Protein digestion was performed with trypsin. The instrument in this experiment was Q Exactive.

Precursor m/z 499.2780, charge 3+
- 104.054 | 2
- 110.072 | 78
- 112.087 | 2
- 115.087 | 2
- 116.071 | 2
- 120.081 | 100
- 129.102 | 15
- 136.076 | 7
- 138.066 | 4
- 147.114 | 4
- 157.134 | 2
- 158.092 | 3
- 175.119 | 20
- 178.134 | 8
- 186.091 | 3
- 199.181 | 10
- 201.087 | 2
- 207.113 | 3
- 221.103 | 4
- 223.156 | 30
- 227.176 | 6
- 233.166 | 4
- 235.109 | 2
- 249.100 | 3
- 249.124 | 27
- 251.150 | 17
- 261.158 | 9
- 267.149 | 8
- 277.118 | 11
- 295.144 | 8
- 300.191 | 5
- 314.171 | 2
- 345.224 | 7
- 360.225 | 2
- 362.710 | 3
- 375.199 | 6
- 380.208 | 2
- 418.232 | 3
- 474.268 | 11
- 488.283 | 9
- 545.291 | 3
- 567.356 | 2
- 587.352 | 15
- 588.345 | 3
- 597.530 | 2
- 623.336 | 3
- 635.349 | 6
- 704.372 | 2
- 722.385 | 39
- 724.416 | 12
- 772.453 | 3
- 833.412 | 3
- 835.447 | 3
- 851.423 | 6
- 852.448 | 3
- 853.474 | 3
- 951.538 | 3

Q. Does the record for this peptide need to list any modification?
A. No modification to report.

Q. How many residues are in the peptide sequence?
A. Its length is 12 residues.

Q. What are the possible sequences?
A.
1) HIFFVQHIEAVR | 99%

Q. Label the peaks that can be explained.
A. y1 175.119 | y3 345.224 | y4 474.268 | y5 587.352 | y6 724.416 | y6++ 362.710 | y8 951.538 | y10++ 623.336 | b2 251.150 | b4 545.291 | y1-NH3 158.092 | y7-NH3 835.447 | b3-H2O 380.208 | a2 223.156 | int. EA 201.087 | int. IF-CO 233.166 | int. IF 261.158 | int. FF-CO 267.149 | int. FF 295.144 | int. IEA 314.171 | immonium H 110.072 | immonium R-NH3 112.087 | immonium F 120.081

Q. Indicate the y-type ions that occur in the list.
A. y1, y3, y4, y5, y6, y8 and y10.